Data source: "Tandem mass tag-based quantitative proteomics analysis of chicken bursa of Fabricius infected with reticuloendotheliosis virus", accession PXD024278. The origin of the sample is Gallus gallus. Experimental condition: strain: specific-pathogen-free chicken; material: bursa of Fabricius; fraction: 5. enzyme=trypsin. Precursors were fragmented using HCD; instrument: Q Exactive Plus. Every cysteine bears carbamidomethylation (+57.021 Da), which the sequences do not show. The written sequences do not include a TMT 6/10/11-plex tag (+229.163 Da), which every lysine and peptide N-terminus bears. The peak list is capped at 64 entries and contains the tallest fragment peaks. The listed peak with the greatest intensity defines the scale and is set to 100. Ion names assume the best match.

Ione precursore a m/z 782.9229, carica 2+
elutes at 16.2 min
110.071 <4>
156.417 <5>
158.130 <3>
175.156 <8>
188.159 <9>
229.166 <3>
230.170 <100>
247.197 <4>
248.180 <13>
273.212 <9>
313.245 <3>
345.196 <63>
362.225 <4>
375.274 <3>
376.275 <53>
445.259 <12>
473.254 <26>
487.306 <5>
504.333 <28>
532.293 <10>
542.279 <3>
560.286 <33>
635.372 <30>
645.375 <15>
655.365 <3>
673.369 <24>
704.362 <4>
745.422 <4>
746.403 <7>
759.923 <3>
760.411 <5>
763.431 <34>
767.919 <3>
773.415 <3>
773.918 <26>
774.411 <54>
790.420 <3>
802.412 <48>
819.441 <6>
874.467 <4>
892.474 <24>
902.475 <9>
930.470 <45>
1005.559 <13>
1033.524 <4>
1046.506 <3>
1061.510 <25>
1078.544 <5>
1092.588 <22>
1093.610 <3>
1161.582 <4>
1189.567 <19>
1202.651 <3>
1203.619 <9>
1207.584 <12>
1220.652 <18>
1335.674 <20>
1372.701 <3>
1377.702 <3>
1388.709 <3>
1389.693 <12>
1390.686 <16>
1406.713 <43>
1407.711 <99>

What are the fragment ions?
376.275 -> y1 +K, 504.333 -> y2 +Q, 635.372 -> y3 +M, 763.431 -> y4 +Q, 892.474 -> y5 +E, 1005.559 -> y6 +L, 1092.588 -> y7 +S, 1220.652 -> y8 +Q, 345.196 -> b1 +D, 473.254 -> b2 +Q, 560.286 -> b3 +S, 673.369 -> b4 +L, 802.412 -> b5 +E, 930.470 -> b6 +Q, 1061.510 -> b7 +M, 1189.567 -> b8 +Q, 487.306 -> y2-17, 745.422 -> y4-18, 746.403 -> y4-17, 874.467 -> y5-18, 1203.619 -> y8-17, 542.279 -> b3-18, 655.365 -> b4-18, 445.259 -> a2, 532.293 -> a3, 645.375 -> a4, 902.475 -> a6, 773.918 -> parent-18^2+, 774.411 -> parent-17^2+, 230.170 -> cleaved tag

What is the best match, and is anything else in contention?
1) DQSLEQMQK (prob. 0.99)

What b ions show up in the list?
b1, b2, b3, b4, b5, b6, b7 and b8.

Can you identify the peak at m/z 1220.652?
That peak, m/z 1220.652, is y8: the last 8 residues (QSLEQMQK), charge 1+.

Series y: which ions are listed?
y1, y2, y3, y4, y5, y6, y7 and y8.